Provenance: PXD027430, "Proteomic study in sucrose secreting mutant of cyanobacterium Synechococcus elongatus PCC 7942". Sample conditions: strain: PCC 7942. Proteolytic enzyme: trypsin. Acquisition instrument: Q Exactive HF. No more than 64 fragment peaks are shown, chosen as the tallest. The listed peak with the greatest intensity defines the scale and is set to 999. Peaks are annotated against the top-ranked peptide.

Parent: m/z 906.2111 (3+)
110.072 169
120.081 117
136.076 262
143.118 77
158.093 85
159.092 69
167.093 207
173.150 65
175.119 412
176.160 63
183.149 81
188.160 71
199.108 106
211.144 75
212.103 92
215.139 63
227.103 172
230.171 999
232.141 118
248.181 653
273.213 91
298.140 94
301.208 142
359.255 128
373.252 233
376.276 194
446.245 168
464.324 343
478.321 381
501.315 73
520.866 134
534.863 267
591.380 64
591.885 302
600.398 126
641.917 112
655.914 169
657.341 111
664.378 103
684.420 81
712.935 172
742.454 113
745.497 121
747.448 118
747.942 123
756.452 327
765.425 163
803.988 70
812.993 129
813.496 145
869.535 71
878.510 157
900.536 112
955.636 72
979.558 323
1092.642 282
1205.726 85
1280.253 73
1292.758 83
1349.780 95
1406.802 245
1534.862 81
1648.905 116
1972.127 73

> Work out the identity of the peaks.
175.119: y1 +R; 501.315: y5; 664.378: y6 +Y; 765.425: y7 +T; 878.510: y8 +L; 979.558: y9 +T; 1092.642: y10 +L; 1205.726: y11 +I; 1292.758: y12 +S; 1349.780: y13 +G; 1406.802: y14 +G; 1534.862: y15 +Q; 1648.905: y16 +N; 1972.127: y19 +PLL; 301.208: b1 +(tmt)-A; 745.497: b3 +SK(tmt); 373.252: b3^2; 955.636: b5 +PL; 478.321: b5^2; 534.863: b6^2 +L; 591.885: b7^2 +N; 655.914: b8^2 +Q; 684.420: b9^2 +G; 712.935: b10^2 +G; 756.452: b11^2 +S; 812.993: b12^2 +I; 869.535: b13^2 +L; 158.093: y1-NH3; 747.448: b11-H2O^2; 747.942: b11-NH3^2; 803.988: b12-H2O^2; 273.213: a1; 900.536: precursor-NH3^3; 183.149: int PL-CO; 211.144: int PL; 215.139: int LT; 136.076: imm Y; 230.171: tag ion; 813.496: b12^2 M+1

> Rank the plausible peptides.
(tmt)-ASK(tmt)PLLNQGGSILTLTYLGGVR - firm

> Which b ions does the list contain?
b1, b3, b5, b6, b7, b8, b9, b10, b11, b12 and b13.

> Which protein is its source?
Enoyl-[acyl-carrier-protein] reductase [NADH] (Synpcc7942_0126, Q31S11), residues 132 to 153; it is shared, with other genes numbering 1.